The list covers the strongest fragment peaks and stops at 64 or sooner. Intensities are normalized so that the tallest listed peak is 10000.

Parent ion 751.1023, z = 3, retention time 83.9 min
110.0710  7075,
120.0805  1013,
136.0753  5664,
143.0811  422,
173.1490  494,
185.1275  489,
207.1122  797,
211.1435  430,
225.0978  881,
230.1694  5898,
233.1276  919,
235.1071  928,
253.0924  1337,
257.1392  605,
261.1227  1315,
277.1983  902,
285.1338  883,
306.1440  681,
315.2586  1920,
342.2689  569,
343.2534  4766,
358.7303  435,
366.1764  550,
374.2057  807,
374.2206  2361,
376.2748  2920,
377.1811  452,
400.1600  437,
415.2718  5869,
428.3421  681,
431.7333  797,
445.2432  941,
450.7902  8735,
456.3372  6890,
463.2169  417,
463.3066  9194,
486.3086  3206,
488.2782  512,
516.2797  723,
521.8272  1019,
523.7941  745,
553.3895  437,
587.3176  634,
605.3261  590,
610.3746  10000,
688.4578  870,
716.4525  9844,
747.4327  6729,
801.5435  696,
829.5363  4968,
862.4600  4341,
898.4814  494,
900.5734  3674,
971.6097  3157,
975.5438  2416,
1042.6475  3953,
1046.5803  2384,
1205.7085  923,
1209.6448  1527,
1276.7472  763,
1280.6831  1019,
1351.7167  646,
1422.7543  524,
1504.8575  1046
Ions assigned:
imm. H	110.0710
imm. F	120.0805
imm. Y	136.0753
int. AA	143.0811
int. LA	185.1275
int. AY-CO	207.1122
int. LP	211.1435
int. DH-CO	225.0978
tag ion	230.1694
int. PY-CO	233.1276
int. AY	235.1071
int. DH	253.0924
int. HF-CO	257.1392
int. PY	261.1227
int. HF	285.1338
int. AAY	306.1440
a1	315.2586
b1	343.2534
int. LDH	366.1764
int. LPY	374.2057
y4^2	374.2206
y1	376.2748
int. AAAY	377.1811
int. DHF	400.1600
a2	428.3421
y5^2	431.7333
int. PYLA	445.2432
b2	456.3372
int. YALD	463.2169
y2	463.3066
y6^2	488.2782
int. PYLAA	516.2797
y7^2	523.7941
b3	553.3895
int. PYLAAA	587.3176
y8^2	605.3261
y3	610.3746
a4	688.4578
b4	716.4525
y4	747.4327
a5	801.5435
b5	829.5363
y5	862.4600
y14^2	898.4814
b6	900.5734
b7	971.6097
y6	975.5438
b8	1042.6475
y7	1046.5803
b9	1205.7085
y8	1209.6448
b10	1276.7472
y9	1280.6831
y10	1351.7167
y11	1422.7543
b12	1504.8575
Ranking:
  (tmt)-ILPYLAAAYALDHFSK(tmt), 0.99
Mods: a TMT 6/10/11-plex tag on the N-terminus and a TMT 6/10/11-plex tag on K16
Precursor error: +1.4 ppm
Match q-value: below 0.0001
From protein: Peroxisomal acyl-coenzyme A oxidase 3 (Acox3, Q9EPL9)
Residues: 356-371
Neutral mass: 2250.285 Da

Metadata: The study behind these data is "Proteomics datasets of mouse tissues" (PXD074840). Source organism: Mus musculus. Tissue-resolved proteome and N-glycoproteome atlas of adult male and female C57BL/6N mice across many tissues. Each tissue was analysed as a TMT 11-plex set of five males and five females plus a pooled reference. The sample: strain: C57BL/6N; sex: male and female mixed in TMT set. Proteolytic enzyme: trypsin. Precursors were fragmented using HCD; instrument: Orbitrap Exploris 240.